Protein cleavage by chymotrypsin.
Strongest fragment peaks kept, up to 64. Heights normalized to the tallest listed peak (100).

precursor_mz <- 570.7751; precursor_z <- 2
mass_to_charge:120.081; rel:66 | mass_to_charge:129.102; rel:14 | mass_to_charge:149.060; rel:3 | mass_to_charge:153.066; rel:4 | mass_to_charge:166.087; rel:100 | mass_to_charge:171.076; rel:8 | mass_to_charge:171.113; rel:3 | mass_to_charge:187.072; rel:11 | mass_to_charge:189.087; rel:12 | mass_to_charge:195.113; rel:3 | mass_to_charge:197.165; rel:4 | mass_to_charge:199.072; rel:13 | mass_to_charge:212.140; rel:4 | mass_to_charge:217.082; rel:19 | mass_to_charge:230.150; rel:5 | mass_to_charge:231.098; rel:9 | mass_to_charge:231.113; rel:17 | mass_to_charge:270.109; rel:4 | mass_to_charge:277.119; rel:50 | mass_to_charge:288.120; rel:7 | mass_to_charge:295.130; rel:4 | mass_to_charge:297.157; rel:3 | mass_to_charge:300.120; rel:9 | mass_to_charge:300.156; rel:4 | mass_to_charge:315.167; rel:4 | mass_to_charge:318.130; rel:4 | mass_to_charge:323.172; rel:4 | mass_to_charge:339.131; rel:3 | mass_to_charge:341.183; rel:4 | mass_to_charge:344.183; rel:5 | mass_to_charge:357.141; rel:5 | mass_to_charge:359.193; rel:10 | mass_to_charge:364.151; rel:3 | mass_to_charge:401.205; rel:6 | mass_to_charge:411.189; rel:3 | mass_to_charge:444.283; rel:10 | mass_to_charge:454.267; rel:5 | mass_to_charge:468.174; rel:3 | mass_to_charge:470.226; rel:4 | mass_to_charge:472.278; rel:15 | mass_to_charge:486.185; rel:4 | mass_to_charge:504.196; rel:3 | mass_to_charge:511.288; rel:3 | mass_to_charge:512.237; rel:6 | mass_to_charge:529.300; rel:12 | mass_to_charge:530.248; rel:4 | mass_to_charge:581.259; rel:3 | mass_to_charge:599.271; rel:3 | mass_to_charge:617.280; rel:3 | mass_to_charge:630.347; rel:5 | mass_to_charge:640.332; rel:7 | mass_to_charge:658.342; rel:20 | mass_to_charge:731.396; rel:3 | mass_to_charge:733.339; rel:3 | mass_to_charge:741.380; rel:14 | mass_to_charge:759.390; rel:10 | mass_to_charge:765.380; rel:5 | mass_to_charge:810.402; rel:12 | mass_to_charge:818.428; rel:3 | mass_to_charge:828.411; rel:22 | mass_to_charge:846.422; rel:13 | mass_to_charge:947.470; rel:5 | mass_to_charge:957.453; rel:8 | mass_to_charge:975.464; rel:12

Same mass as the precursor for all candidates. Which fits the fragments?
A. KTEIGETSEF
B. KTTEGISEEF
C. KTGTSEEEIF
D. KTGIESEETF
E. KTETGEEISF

Option: A; peptide: KTEIGETSEF. Matches among the b and y ions: 10 for A, 7 for B, 4 for C, 4 for D and 4 for E.

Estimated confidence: near certain, 99%
Peak assignments: immonium F 120.081 | y1 166.087 | internal TS-H2O 171.076 | internal IG 171.113 | internal GE 187.072 | internal TS 189.087 | internal SE-H2O 199.072 | b2-H2O 212.140 | internal SE 217.082 | b2 230.150 | internal TE 231.098 | internal GET-H2O 270.109 | y2-H2O 277.119 | internal GET 288.120 | y2 295.130 | internal ETS-H2O 300.120 | internal EIG 300.156 | internal ETS 318.130 | b3-H2O 341.183 | internal TEI 344.183 | b3 359.193 | y3-H2O 364.151 | internal TEIG 401.205 | a4 444.283 | b4-H2O 454.267 | b4 472.278 | b5-H2O 511.288 | b5 529.300 | a6 630.347 | b6-H2O 640.332 | b6 658.342 | a7 731.396 | b7-H2O 741.380 | b7 759.390 | a8 818.428 | b8-H2O 828.411 | b8 846.422 | a9 947.470 | b9-H2O 957.453 | b9 975.464